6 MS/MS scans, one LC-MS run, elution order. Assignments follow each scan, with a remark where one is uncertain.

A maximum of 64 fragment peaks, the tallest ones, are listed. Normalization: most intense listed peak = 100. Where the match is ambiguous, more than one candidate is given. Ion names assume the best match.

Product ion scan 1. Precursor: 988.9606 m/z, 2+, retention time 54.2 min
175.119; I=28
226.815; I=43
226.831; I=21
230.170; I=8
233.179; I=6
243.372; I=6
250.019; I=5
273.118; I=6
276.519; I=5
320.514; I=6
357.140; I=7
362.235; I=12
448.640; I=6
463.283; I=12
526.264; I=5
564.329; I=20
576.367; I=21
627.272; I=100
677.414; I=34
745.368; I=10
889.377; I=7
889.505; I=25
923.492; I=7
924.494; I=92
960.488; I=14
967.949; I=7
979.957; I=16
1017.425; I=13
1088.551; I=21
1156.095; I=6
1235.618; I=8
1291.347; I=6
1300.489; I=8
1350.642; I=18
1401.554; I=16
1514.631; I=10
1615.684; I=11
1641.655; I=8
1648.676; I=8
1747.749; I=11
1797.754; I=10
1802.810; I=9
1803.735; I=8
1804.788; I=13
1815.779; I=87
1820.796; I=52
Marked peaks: 175.12 y_1, 273.12 y_2-NH3, 362.24 b_1, 463.28 b_2, 576.37 b_3, 627.27 y_5, 677.41 b_4, 960.49 b_7, 979.96 precursor-H2O++, 1017.43 y_8, 1088.55 b_8, 1235.62 b_9, 1350.64 b_10, 1401.55 y_12, 1514.63 y_13, 1615.68 y_14, 1802.81 b_14
First choice: (tmtpro)-GTLTN(-nh3)GEQFDSSYDR (prob. 70%)

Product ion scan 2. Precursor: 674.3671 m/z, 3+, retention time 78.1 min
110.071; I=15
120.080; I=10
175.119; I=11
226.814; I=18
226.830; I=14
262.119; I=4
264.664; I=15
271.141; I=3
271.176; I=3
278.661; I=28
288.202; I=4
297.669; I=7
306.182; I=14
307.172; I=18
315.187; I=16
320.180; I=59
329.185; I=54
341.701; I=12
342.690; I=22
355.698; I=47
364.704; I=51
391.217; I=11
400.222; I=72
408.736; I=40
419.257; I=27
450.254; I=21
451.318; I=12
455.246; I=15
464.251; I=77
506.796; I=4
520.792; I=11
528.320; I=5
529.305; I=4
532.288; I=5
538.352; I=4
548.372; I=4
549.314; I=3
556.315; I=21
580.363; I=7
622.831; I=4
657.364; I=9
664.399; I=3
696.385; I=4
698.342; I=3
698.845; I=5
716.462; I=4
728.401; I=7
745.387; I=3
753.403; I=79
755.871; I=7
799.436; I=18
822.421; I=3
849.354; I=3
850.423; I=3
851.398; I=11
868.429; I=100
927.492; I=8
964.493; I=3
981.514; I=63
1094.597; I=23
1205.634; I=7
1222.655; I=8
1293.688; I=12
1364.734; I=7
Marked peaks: 110.07 imm H, 120.08 imm F, 175.12 y_1, 262.12 int FN, 271.14 int AAQ, 271.18 y_2-NH3, 278.66 b_2++, 288.20 y_2, 320.18 b_3-H2O++, 329.19 b_3++, 355.70 b_4-H2O++, 364.70 b_4++, 391.22 b_5-H2O++, 400.22 b_5++, 419.26 b_1, 455.25 b_6-H2O++, 464.25 b_6++, 520.79 b_7++, 528.32 a_2, 532.29 y_4-NH3, 549.31 y_4, 556.32 b_2, 657.36 b_3, 696.39 y_5, 728.40 b_4, 753.40 y_6, 799.44 b_5, 851.40 y_7-NH3, 868.43 y_7, 927.49 b_6, 964.49 y_8-NH3, 981.51 y_8, 1094.60 y_9, 1205.63 y_10-NH3, 1222.66 y_10, 1293.69 y_11, 1364.73 y_12
First choice: (tmtpro)-NHTAAQLIN(deam)GFNFLR (prob. 99%)
Backbone bonds with an ion: 13 of 14

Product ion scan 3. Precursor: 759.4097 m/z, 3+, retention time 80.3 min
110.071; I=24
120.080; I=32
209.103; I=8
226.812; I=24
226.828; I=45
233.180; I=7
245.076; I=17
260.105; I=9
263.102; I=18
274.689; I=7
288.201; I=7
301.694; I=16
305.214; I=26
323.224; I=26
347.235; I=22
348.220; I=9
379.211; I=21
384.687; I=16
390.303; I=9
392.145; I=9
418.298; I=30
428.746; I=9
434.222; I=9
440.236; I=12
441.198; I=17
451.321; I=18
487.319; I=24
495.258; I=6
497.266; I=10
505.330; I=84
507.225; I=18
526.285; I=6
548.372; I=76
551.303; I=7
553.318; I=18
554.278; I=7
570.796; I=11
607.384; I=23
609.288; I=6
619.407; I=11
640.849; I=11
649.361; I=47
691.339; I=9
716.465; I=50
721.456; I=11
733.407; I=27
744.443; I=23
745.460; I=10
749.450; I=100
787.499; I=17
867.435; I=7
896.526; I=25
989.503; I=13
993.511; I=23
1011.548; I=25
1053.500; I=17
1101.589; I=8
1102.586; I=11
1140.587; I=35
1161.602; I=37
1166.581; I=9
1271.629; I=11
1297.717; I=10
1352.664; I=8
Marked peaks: 110.07 imm H, 274.69 y_2++, 301.69 y_3-NH3++, 305.21 tag ion, 451.32 y_1, 548.37 y_2, 619.41 y_3, 716.47 y_4, 787.50 y_5, 867.44 b_5, 989.50 b_7-CH4SO, 1053.50 b_7, 1102.59 b_8-CH4SO, 1166.58 b_8, 1352.66 b_9
First choice: (tmtpro)-CVNM(ox)VADLWHAPAPK(tmtpro) (prob. 99%)
Backbone bonds with an ion: 9 of 14

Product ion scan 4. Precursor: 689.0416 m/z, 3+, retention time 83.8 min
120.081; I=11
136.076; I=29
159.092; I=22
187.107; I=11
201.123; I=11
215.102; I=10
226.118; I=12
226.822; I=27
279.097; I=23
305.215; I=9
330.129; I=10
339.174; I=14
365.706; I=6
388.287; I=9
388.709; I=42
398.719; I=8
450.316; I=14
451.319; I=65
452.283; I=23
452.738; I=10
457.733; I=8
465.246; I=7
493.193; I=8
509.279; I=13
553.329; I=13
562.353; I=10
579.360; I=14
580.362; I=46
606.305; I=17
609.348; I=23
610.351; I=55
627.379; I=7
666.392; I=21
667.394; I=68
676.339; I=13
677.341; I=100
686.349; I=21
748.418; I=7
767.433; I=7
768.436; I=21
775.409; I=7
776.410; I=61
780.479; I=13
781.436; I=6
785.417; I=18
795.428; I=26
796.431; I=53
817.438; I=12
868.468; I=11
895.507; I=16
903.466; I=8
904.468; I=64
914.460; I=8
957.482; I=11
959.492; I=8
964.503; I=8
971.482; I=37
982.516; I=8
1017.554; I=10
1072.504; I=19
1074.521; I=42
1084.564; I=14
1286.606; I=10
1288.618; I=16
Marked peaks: 136.08 imm Y, 305.22 tag ion, 451.32 y_1, 562.35 y_2-H2O, 580.36 y_2, 686.35 b_3, 781.44 y_4, 785.42 b_4, 868.47 y_5, 914.46 b_5, 971.48 b_6, 1084.56 b_7
First choice: (tmtpro)-MSYVEGLLSSNQ(deam)K(tmtpro) (prob. 95%)
Backbone bonds with an ion: 9 of 12

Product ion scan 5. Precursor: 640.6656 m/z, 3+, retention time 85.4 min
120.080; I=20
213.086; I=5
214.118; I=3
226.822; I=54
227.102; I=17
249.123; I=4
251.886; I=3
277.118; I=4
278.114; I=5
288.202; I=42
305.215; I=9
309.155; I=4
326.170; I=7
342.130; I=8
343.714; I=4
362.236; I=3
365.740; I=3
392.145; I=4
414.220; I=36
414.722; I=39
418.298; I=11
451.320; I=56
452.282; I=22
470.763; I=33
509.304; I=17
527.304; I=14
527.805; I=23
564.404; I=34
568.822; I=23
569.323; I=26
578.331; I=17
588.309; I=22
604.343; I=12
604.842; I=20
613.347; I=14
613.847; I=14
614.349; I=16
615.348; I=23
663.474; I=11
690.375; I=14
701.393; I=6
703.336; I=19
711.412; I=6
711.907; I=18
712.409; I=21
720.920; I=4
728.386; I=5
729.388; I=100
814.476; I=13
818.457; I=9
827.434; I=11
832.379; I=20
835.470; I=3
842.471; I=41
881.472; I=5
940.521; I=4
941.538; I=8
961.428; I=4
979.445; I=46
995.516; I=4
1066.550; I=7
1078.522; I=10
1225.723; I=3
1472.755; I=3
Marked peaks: 120.08 imm F, 288.20 y_2, 305.22 tag ion, 392.15 int FEN(deam), 452.28 b_1, 588.31 y_5, 615.35 b_2, 701.39 a_3, 703.34 y_6, 729.39 b_3, 814.48 a_4, 832.38 y_7, 842.47 b_4, 941.54 b_5, 961.43 y_8-H2O, 979.45 y_8, 1078.52 y_9
First choice: (tmtpro)-FYNLVFEN(deam)QGDLR (prob. 98%)
Backbone bonds with an ion: 9 of 12

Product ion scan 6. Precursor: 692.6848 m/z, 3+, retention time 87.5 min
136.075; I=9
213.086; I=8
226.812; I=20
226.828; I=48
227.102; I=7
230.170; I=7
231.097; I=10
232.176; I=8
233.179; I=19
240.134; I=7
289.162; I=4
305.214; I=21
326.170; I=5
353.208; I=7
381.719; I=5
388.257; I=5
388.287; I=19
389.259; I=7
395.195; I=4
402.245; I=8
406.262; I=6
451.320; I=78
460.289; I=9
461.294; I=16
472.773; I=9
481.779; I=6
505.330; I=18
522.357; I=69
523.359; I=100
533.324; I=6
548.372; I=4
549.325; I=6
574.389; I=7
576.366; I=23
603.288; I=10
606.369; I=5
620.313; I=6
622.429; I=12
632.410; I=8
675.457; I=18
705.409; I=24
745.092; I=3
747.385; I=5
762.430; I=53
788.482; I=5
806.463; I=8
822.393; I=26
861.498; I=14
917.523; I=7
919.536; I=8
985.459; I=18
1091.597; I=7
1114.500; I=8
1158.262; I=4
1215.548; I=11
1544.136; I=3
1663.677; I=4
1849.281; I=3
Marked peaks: 136.08 imm Y, 289.16 y_2, 305.21 tag ion, 402.25 y_3, 406.26 b_1, 505.33 b_2, 548.37 a_3, 576.37 b_3, 603.29 y_4-NH3, 620.31 y_4, 705.41 b_4, 762.43 b_5, 822.39 y_6, 861.50 b_6, 985.46 y_7, 1091.60 b_8, 1114.50 y_8, 1215.55 y_9
First choice: (tmtpro)-TVAEGVTEYMAW(diox)LNR (prob. 90%)
Backbone bonds with an ion: 12 of 14

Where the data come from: Enzyme: trypsin. Acquisition instrument: Orbitrap Fusion Lumos.